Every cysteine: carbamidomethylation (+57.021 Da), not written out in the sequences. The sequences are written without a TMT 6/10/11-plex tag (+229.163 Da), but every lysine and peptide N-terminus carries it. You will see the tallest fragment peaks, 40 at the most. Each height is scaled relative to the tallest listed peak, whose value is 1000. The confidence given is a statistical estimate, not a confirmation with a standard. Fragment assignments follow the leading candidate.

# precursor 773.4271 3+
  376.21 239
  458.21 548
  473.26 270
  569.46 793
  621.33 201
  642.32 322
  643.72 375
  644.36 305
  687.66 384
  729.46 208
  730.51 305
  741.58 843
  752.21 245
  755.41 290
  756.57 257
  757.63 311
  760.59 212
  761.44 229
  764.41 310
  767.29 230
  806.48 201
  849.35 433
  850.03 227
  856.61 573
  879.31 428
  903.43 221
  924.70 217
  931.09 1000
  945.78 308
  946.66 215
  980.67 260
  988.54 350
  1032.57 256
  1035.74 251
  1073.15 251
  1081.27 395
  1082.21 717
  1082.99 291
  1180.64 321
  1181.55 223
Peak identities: y1 376.21, b2 458.21, b3 621.33, y9(2+) 687.66, y10(2+) 752.21, y5 806.48, y12(2+) 849.35, y13(2+) 931.09, y14(2+) 988.54
Suggested sequence: IDYPPEFHQRPGYLK
Assignment confidence: 99%
Theoretical neutral mass: 2317.2625 Da; Error: -1.3 ppm; Bonds covered: 7 of 14; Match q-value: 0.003; Protein match: YTH domain-containing protein 1 (YTHDC1, Q96MU7); Position in protein: 551-565; Measured neutral mass: 2317.259 Da

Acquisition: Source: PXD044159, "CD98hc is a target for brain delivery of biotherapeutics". Taxonomy: Homo sapiens. Enzyme used for proteolysis: trypsin. Instrument and fragmentation method: Orbitrap Fusion, CID. Fragments were measured at unit resolution, so match them within 0.5 m/z.